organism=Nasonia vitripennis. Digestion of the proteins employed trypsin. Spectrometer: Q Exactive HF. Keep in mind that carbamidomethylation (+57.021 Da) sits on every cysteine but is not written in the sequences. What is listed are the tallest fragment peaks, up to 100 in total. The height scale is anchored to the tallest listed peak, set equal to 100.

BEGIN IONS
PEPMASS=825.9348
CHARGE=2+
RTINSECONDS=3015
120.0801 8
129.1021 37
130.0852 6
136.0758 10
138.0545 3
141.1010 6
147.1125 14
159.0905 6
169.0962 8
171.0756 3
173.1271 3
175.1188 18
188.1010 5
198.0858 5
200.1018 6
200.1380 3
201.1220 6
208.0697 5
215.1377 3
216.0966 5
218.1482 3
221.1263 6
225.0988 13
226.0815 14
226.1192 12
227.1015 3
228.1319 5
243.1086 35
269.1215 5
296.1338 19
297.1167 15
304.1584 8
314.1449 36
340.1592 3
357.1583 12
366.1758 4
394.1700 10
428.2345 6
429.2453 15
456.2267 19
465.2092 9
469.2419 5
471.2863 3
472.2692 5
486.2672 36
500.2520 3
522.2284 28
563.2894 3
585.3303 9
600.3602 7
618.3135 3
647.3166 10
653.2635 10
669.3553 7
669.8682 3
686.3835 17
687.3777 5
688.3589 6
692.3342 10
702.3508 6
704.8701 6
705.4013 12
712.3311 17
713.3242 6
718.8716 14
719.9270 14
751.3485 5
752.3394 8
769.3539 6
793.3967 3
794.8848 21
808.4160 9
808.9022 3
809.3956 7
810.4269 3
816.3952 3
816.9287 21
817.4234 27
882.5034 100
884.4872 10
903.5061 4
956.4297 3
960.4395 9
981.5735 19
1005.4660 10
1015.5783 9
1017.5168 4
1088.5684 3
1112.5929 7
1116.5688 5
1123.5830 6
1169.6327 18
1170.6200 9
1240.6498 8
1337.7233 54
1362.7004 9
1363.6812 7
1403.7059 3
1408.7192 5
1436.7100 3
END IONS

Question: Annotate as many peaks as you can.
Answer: 147.1125 (y1), 429.2453 (y4), 486.2672 (y5), 585.3303 (y6), 686.3835 (y7), 882.5034 (y9), 981.5735 (y10), 1169.6327 (y12), 1337.7233 (y14), 243.1086 (b2), 314.1449 (b3), 129.1021 (y1-H2O), 130.0852 (y1-NH3), 469.2419 (y5-NH3), 225.0988 (b2-H2O), 226.0815 (b2-NH3), 296.1338 (b3-H2O), 297.1167 (b3-NH3), 394.1700 (b4-NH3), 465.2092 (b5-NH3), 522.2284 (b6-NH3), 653.2635 (b7-NH3), 751.3485 (b8-H2O), 752.3394 (b8-NH3), 816.9287 (parent-H2O++), 817.4234 (parent-NH3++), 141.1010 (int AP-CO), 169.0962 (int AP), 173.1271 (int VT-CO), 201.1220 (int VT), 226.1192 (int PAG), 340.1592 (int GPGQ), 357.1583 (int PAGM), 456.2267 (int PAGMV)

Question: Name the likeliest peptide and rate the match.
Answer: QNAPAGMVPVTVGPGQK 99%

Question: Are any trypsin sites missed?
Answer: No missed sites.